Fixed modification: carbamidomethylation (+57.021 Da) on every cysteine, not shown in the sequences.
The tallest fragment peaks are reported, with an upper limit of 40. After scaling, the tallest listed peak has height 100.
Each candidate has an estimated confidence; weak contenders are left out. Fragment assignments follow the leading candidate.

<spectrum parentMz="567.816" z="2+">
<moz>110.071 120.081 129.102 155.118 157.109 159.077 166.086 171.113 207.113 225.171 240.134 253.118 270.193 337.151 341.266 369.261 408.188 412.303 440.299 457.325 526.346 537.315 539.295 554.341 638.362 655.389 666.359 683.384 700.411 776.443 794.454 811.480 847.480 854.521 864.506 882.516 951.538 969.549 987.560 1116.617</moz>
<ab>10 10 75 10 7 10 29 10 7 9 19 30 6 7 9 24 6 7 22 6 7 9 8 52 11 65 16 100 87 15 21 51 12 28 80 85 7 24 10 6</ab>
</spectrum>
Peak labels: 166.086 y1 +F, 253.118 y2 +S, 270.193 b2 +RL, 369.261 b3 +V, 440.299 b4 +A, 554.341 b5 +N, 683.384 b6 +E, 811.480 b7 +K, 882.516 b8 +A, 969.549 b9 +S, 537.315 b5-NH3, 666.359 b6-NH3, 794.454 b7-NH3, 864.506 b8-H2O, 951.538 b9-H2O, 341.266 a3, 412.303 a4, 526.346 a5, 655.389 a6, 854.521 a8, 159.077 int(AS), 171.113 int(VA), 120.081 imm(F)
Assignment: RLVANEKASF
Probability correct: 99%
Lower-ranked matches: none found
Chemical formula: C50H83N15O15
Monoisotopic mass: 1133.6193 Da
Bonds covered: 8 of 9
Source protein: Small ribosomal subunit protein mS31 (mrps-31, Q09261)
Position in protein: 72-81
Measured neutral mass: 1133.617 Da

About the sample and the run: Organism(s): Caenorhabditis elegans. Sample conditions: strain: syp-4::ha(ie29); gfp::cosa-1(meIs8); genotype: HA-tagged SYP-4, GFP-tagged COSA-1; material: meiotic nuclei from germline; time: young adult (48 hours after L1); medium: peptone-enriched nematode growth medium with E. coli OP50; treatment: bait: anti-HA antibody (SYP-4::HA); extract: anti-HA immunoprecipitation, in-gel digestion. The protease used was chymotrypsin.